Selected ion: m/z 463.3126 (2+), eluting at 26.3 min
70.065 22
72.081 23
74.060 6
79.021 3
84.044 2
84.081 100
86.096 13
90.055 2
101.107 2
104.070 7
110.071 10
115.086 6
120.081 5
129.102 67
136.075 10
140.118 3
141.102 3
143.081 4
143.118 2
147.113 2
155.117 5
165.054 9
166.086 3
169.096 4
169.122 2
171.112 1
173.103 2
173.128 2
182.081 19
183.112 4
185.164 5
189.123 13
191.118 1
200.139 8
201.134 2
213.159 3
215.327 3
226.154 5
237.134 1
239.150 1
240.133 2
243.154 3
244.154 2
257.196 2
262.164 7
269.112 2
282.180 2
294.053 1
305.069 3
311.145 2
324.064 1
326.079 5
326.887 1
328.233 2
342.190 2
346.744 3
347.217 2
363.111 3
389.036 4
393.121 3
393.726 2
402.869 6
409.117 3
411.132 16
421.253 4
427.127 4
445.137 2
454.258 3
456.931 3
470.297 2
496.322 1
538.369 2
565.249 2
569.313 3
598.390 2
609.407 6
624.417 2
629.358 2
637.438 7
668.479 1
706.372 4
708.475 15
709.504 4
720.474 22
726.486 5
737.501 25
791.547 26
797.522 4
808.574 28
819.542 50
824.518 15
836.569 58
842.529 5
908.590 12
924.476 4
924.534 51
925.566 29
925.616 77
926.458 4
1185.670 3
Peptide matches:
#1 KAKKPALVA 0.99
Calculated mass: 924.6120 Da | Error: -1.5 ppm | Matched intensity: 49% | Bonds covered: 7 of 8 | Measured neutral mass: 924.611 Da | Order not shown by the fragments: P5-A6
Fragment assignments: K-NH3 immonium = 84.081; p = 925.616; b8 = 836.569; b8-NH3 = 819.542; a8 = 808.574; b7 = 737.501; V immonium = 72.081; b7-NH3 = 720.474; P immonium = 70.065; y2 = 189.123; L/I immonium = 86.096; b2 = 200.139; y7 = 726.486; a7 = 709.504; y8 = 797.522; b2-NH3 = 183.112; a1 = 101.107; y5 = 470.297; b3 = 328.233; y1 = 90.055; int(PAL) = 282.180; b6 = 624.417; y6 = 598.390; y2-H2O = 171.112

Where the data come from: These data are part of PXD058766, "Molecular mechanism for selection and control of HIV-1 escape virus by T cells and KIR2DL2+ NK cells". The study covers Homo sapiens and Human immunodeficiency virus 1. Sample details: strain: CD4.221-C*12:02; material: B lymphoblastoid cells; treatment: HIV-1 NL4-3 infection; genotype: virus wild type; time: 3 days post infection; extract: HLA class I peptides (W6/32 immunoprecipitation); fraction: odd fraction pool. Enzyme field: none; sample not digested. MS used: Q Exactive HF.